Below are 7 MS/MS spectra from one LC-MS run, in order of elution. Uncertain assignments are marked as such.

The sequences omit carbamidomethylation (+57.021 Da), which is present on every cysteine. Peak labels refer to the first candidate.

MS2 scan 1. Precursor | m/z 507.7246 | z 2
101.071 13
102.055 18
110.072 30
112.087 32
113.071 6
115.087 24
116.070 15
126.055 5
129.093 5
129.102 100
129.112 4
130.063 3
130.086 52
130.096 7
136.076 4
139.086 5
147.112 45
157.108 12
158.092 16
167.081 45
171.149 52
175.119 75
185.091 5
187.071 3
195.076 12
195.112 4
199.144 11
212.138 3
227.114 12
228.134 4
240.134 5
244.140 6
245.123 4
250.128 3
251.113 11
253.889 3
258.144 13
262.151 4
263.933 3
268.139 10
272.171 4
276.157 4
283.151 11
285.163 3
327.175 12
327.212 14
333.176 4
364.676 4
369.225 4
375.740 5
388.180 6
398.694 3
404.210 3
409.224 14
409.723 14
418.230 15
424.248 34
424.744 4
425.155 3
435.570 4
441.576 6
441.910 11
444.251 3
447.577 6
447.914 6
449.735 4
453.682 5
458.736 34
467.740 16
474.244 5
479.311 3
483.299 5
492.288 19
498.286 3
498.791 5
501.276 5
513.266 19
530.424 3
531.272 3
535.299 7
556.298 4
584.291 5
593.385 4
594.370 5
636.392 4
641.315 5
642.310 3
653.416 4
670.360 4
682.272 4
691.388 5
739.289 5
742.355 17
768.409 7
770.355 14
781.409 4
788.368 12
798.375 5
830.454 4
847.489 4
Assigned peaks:
y1: 147.11
y2: 276.16
y3: 333.18
y4: 404.21
b2: 244.14
b3: 425.16
b5: 682.27
b6: 739.29
y1-H2O: 129.10
y1-NH3: 130.09
y2-H2O: 258.14
b2-NH3: 227.11
b3-H3PO4: 327.18
b5-H3PO4: 584.29
b6-H3PO4: 641.32
b7-H3PO4: 770.36
precursor-H3PO4++: 458.74
imm. E: 102.06
imm. R-NH3: 112.09
imm. R: 129.11
Potential peptides:
  SRT[Phospho]WAGEK (good)

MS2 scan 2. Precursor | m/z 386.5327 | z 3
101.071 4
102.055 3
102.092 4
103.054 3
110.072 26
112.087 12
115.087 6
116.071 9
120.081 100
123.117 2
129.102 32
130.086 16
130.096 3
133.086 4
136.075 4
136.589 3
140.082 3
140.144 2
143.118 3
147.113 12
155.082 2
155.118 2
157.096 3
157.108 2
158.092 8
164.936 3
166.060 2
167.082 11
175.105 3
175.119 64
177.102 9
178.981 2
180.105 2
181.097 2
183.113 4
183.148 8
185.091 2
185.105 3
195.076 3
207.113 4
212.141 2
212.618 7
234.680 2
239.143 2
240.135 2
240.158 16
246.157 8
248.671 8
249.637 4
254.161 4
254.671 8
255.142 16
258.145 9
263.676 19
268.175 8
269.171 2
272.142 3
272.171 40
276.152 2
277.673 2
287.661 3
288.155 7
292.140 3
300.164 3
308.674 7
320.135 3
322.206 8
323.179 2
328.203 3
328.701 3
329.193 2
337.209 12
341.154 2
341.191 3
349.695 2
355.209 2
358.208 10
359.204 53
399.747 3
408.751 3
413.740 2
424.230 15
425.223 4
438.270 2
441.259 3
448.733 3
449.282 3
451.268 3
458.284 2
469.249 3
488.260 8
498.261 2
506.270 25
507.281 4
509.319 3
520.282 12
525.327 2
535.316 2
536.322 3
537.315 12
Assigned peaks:
y1: 175.12
y2: 272.17
y2++: 136.59
y3: 359.20
y3++: 180.11
y4: 506.27
y1-H2O: 157.11
y1-NH3: 158.09
y2-H2O: 254.16
y2-NH3: 255.14
y3-H2O: 341.19
y4-H2O: 488.26
b2-NH3: 268.18
b3-NH3: 355.21
b4-H3PO4: 441.26
b5-H3PO4++: 277.67
SP-CO internal: 157.10
SP-H2O internal: 167.08
SP internal: 185.09
imm. R-NH3: 112.09
imm. F: 120.08
Potential peptides:
  KRSS[Phospho]LFSPR (fair)
  KRS[Phospho]SLFSPR (speculative)
Positional isomers that this scan does not fully resolve.

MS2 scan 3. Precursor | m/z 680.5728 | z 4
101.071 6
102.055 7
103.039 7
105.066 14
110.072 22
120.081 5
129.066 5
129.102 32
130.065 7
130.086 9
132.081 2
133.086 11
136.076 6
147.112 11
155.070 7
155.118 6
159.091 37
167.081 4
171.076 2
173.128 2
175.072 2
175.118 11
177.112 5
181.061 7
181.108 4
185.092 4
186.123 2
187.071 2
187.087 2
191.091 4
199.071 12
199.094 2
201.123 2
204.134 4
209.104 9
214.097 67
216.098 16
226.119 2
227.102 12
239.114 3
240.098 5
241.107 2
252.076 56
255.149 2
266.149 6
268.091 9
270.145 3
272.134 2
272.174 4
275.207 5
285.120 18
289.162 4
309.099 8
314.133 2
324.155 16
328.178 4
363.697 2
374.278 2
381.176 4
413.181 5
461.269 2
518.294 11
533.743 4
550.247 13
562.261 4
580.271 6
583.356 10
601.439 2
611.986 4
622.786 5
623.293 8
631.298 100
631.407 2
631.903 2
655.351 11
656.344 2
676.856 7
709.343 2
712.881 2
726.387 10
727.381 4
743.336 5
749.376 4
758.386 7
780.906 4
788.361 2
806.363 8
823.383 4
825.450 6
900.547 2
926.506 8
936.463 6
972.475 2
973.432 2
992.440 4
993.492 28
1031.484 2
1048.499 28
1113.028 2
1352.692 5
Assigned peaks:
y1: 147.11
y2: 204.13
y5: 461.27
y6: 518.29
y7: 655.35
y7++: 328.18
y8: 726.39
y8++: 363.70
y9: 825.45
y10: 926.51
y14: 1352.69
y14++: 676.86
y16++: 780.91
y19+++: 611.99
b2: 216.10
y1-H2O: 129.10
y1-NH3: 130.09
y2-H2O: 186.12
b2-NH3: 199.07
b3-H3PO4: 285.12
imm. Q: 101.07
imm. E: 102.06
imm. H: 110.07
Potential peptides:
  SQS[Phospho]LSSTDSSVHAPSEITVAHGSGLGK (tentative)
  SQSLS[Phospho]STDSSVHAPSEITVAHGSGLGK (speculative)
  SQSLSS[Phospho]TDSSVHAPSEITVAHGSGLGK (speculative)
  SQSLSSTDS[Phospho]SVHAPSEITVAHGSGLGK (speculative)
Positional isomers that this scan does not fully resolve.

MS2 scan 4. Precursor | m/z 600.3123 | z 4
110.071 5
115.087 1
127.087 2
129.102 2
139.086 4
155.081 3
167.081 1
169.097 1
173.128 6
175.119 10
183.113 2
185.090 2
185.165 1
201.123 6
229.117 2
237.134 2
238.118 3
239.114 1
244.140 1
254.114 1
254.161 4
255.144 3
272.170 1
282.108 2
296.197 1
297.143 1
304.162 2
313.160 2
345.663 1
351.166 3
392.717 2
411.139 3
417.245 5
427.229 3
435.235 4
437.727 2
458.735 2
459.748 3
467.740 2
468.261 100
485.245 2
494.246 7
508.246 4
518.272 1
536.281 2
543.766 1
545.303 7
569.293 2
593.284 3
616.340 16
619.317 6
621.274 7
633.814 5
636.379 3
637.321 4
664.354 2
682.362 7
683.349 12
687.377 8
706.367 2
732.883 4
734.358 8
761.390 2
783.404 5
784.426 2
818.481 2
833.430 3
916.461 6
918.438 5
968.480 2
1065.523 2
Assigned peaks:
y1: 175.12
y2: 272.17
y6: 682.36
y8++: 468.26
y10++: 569.29
y11++: 633.81
y12++: 683.35
y13++: 732.88
y14++: 783.40
b2: 244.14
b3: 411.14
b5: 621.27
b6: 734.36
b7: 833.43
b8++: 467.74
y2-H2O: 254.16
y2-NH3: 255.14
y8-NH3++: 459.75
b3-H3PO4: 313.16
b6-H3PO4: 636.38
b8-H2O: 916.46
b8-H2O++: 458.74
a5: 593.28
a6: 706.37
VT-CO internal: 173.13
VT-H2O internal: 183.11
VT internal: 201.12
VE internal: 229.12
PRPQGQ internal: 664.35
Potential peptides:
  SRS[Phospho]PLLVTVVESDPRPQGQPR (firm)

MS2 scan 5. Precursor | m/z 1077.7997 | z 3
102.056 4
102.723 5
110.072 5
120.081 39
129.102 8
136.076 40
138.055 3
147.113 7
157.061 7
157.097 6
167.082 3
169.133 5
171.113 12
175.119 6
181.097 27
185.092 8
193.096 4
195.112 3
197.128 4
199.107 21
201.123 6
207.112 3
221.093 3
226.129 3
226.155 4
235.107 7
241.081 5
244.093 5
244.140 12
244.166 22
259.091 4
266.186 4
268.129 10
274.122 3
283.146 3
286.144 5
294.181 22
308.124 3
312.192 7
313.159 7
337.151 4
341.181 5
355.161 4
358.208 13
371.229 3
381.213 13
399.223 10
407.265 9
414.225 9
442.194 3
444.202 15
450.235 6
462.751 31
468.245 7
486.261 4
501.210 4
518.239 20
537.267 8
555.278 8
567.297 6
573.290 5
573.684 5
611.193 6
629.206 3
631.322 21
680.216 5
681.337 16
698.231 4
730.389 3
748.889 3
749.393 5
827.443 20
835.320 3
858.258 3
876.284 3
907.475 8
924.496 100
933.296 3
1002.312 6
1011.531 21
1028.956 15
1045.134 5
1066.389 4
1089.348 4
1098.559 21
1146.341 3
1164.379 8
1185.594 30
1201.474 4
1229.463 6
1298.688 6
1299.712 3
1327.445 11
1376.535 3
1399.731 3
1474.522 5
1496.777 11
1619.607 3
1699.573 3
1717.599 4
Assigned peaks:
y1: 147.11
y2: 244.17
y3: 358.21
y4: 518.24
y5: 631.32
y6: 730.39
y7: 827.44
y7++: 414.23
y8: 924.50
y8++: 462.75
y9: 1011.53
y10: 1098.56
y11: 1185.59
y12: 1298.69
y13: 1399.73
y14: 1496.78
y14++: 748.89
b2: 244.14
b5: 629.21
b8: 933.30
b11: 1164.38
b12: 1327.45
b13: 1474.52
y1-H2O: 129.10
y2-H2O: 226.16
y3-NH3: 341.18
y4-NH3: 501.21
y8-NH3: 907.48
b2-H2O: 226.13
b3-H3PO4: 313.16
b4-H3PO4: 444.20
b6-H2O: 698.23
b7-H2O: 858.26
b8-H3PO4: 835.32
b9-H2O: 1002.31
b10-H2O: 1089.35
b11-H2O++: 573.68
b12-H3PO4: 1229.46
b13-H3PO4: 1376.54
b16-H2O: 1717.60
precursor-H3PO4+++: 1045.13
SP-CO internal: 157.10
SP-H2O internal: 167.08
PV-CO internal: 169.13
PT-CO internal: 171.11
PT-H2O internal: 181.10
SP internal: 185.09
GY-CO internal: 193.10
PP internal: 195.11
PV internal: 197.13
PT internal: 199.11
LS internal: 201.12
FS-CO internal: 207.11
GY internal: 221.09
FS internal: 235.11
LC internal: 274.12
PPV internal: 294.18
SGY internal: 308.12
PTL internal: 312.19
SPPV internal: 381.21
SPTL internal: 399.22
PPVL internal: 407.27
PPVLC internal: 567.30
PTLSSS internal: 573.29
PPVLCN internal: 681.34
imm. F: 120.08
imm. Y: 136.08
y14++ isotope: 749.39
Potential peptides:
  RSS[Phospho]MSSCGSSGYFSSSPTLSSSPPVLCNPK (fair)
  RS[Phospho]SMSSCGSSGYFSSSPTLSSSPPVLCNPK (speculative)
Positional isomers that this scan does not fully resolve.

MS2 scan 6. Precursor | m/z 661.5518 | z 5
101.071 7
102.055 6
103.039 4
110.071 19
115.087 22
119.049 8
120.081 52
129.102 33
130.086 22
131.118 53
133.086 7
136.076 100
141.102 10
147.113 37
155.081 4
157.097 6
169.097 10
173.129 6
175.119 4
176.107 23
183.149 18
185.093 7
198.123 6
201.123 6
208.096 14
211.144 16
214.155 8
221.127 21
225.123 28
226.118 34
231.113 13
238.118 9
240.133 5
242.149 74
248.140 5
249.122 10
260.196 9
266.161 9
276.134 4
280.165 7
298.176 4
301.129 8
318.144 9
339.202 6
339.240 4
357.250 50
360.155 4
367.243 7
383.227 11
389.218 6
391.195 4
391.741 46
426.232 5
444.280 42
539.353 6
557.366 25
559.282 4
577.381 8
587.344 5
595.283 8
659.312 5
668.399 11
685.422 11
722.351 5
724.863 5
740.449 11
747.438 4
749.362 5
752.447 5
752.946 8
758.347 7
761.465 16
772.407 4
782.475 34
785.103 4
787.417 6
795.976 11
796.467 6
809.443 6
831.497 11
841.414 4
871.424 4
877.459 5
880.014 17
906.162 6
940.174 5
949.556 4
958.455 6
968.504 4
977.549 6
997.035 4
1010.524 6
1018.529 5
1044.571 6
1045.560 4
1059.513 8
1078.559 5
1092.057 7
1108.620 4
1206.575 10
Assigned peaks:
y1: 147.11
y2: 260.20
y3: 357.25
y4: 444.28
y5: 557.37
y6: 685.42
y7: 782.48
y7++: 391.74
y13++: 761.47
b2: 242.15
b3: 389.22
b21+++: 841.41
y1-H2O: 129.10
y1-NH3: 130.09
y3-H2O: 339.24
y5-H2O: 539.35
y6-NH3: 668.40
y7-NH3++: 383.23
y13-H2O++: 752.45
y13-NH3++: 752.95
y14-H3PO4++: 795.98
y16-H3PO4++: 880.01
y19-H3PO4++: 1044.57
y20-H3PO4++: 1108.62
b2-NH3: 225.12
b5-H2O: 559.28
a2: 214.16
AP-CO internal: 141.10
SP-CO internal: 157.10
AP internal: 169.10
SL-CO internal: 173.13
PL-CO internal: 183.15
SP internal: 185.09
PQ-CO internal: 198.12
SL internal: 201.12
PL internal: 211.14
FT-CO internal: 221.13
PQ internal: 226.12
FT-H2O internal: 231.11
APA internal: 240.13
QF-CO internal: 248.14
FT internal: 249.12
HK internal: 266.16
QF internal: 276.13
ISP-H2O internal: 280.17
ISP internal: 298.18
YH internal: 301.13
PQI internal: 339.20
PLR internal: 367.24
PQIS internal: 426.23
PLRPL internal: 577.38
PLRPLY internal: 740.45
imm. Q: 101.07
imm. E: 102.06
imm. H: 110.07
imm. F: 120.08
imm. Y: 136.08
Potential peptides:
  IQFTSLYHKEEAPAS[Phospho]PLRPLYPQISPLK (firm)

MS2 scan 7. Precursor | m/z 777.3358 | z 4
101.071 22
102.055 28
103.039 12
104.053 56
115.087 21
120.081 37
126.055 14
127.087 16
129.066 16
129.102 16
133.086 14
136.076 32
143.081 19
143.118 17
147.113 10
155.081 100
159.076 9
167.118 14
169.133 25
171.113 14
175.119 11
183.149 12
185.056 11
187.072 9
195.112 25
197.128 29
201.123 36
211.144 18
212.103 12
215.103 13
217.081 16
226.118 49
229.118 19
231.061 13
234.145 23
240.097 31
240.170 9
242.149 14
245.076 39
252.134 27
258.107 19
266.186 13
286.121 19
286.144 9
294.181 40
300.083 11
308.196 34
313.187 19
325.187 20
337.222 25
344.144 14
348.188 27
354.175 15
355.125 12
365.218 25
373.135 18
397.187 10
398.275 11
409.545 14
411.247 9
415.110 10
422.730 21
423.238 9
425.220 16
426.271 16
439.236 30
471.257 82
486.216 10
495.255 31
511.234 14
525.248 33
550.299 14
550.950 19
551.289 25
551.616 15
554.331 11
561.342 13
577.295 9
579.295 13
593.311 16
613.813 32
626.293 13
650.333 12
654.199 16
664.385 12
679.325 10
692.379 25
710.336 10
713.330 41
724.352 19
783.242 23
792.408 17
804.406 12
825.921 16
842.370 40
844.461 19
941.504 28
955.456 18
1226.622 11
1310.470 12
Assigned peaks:
y1: 147.11
y2: 234.15
y3: 348.19
y4: 495.26
y5: 626.29
y6: 713.33
y7: 842.37
y8: 955.46
b2: 143.08
b4: 313.19
b5: 426.27
b6: 554.33
b12: 1310.47
y1-H2O: 129.10
a2: 115.09
a5: 398.28
imm. Q: 101.07
imm. E: 102.06
imm. M: 104.05
imm. F: 120.08
Potential peptides:
  AALGLQDS[Phospho]DDEDAAVDIDEQIESMFNSK (good)

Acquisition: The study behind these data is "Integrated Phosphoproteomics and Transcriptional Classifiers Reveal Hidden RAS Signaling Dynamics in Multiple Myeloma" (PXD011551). Material from Homo sapiens was analysed. Cleaved with trypsin. The instrument was Q Exactive Plus, and the fragmentation method was HCD.